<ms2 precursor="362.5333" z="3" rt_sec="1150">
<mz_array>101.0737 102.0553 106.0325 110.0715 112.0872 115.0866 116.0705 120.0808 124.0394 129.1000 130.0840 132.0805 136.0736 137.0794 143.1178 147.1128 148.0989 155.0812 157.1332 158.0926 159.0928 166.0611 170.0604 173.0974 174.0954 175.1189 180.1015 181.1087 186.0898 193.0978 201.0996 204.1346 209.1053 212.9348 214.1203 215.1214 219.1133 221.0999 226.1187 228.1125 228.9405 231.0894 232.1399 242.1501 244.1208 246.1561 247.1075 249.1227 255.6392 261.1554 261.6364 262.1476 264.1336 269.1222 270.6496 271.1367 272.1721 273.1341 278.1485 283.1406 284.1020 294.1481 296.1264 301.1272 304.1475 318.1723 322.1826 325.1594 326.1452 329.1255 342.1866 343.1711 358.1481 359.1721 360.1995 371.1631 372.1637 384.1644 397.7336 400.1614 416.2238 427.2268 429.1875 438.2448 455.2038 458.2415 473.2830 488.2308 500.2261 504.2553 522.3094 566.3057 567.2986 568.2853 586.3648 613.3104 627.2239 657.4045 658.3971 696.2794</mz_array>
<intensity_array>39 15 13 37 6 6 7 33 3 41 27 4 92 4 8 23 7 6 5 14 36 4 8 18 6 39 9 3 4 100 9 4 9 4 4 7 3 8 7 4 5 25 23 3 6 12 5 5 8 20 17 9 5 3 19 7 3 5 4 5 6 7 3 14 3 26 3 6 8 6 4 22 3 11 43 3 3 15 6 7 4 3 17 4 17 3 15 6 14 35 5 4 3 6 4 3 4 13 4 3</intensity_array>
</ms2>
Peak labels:
y1: 175.12
y2: 232.14
y3: 360.20
y4: 473.28
y5: 586.36
y6: 657.40
y7(2+): 397.73
b3: 429.19
b4: 500.23
b5: 613.31
y1-NH3: 158.09
y3-H2O: 342.19
y3-NH3: 343.17
a2: 264.13
internal YHA: 372.16
Imm-H: 110.07
Imm-R-NH3: 112.09
Imm-Y: 136.07
Match: [+57.0215]-AYHAILQGR 65%; alternatively AYH[+57.0215]AILQGR 5%

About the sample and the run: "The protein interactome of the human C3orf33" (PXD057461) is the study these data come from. This sample is of Homo sapiens origin. RIPA/IP buffer lysis, anti-Flag M2 magnetic bead pull-down, 3xFlag peptide elution, reduction, alkylation, trypsin digestion, C18 desalting; LC-MS/MS on Q Exactive. Conditions of this sample: strain: U2OS; material: cells; genotype: stable expression of 3xFlag-tagged C3orf33; treatment: anti-Flag affinity purification; medium: DMEM high glucose with 10% FBS; extract: anti-Flag bead eluate (3xFlag peptide competition). The peptides result from digestion with trypsin. The mass spectrometer used for acquisition was Q Exactive.